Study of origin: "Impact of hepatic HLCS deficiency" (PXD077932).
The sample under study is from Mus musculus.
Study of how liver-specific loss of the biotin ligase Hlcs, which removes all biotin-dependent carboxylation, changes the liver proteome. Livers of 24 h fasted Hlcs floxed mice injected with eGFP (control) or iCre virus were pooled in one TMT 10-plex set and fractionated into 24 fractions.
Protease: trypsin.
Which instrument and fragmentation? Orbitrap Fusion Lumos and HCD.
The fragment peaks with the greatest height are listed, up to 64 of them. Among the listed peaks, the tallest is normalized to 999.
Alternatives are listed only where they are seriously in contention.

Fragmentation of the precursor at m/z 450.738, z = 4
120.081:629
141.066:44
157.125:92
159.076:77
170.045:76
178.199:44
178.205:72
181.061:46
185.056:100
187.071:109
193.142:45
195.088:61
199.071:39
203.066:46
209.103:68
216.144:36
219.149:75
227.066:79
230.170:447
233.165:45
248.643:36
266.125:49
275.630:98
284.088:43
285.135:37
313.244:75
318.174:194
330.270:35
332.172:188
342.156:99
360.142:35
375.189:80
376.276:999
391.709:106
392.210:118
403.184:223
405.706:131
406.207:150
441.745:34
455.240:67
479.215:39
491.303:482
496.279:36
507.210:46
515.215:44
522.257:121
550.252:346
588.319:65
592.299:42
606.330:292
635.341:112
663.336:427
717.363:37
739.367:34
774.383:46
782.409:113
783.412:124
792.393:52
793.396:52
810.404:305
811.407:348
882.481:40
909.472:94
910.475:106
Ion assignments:
  120.081 Imm-F
  159.076 int GE-CO
  187.071 int GE
  195.088 int HG
  209.103 b2
  230.170 cleaved tag
  266.125 b3
  275.630 b5^2
  285.135 int HF
  332.172 b6^2
  342.156 int GHF
  375.189 a4
  376.276 y1
  403.184 b4
  405.706 b7^2
  455.240 b8^2
  479.215 int HGHF
  491.303 y2
  522.257 a5
  550.252 b5
  588.319 y3-H2O
  606.330 y3
  635.341 a6
  663.336 b6
  717.363 y4-H2O
  774.383 y5-H2O
  782.409 a7
  792.393 y5
  793.396 y5+i
  810.404 b7
  909.472 b8
  910.475 b8+i
Top hit: AHGHFLFVVGEDDK(tmt)
How sure: almost certain, 99%
Next best: nothing close
Formula: C80[13C]4H123N20[15N]O23 | Bonds covered: 11 of 13 | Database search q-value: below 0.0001 | From protein: Bile acid-CoA:amino acid N-acyltransferase (Baat, Q91X34) | Position in protein: 316-329 | Protein's organism: Mus musculus | Stretches of unproven order: A1-H2, G10-E11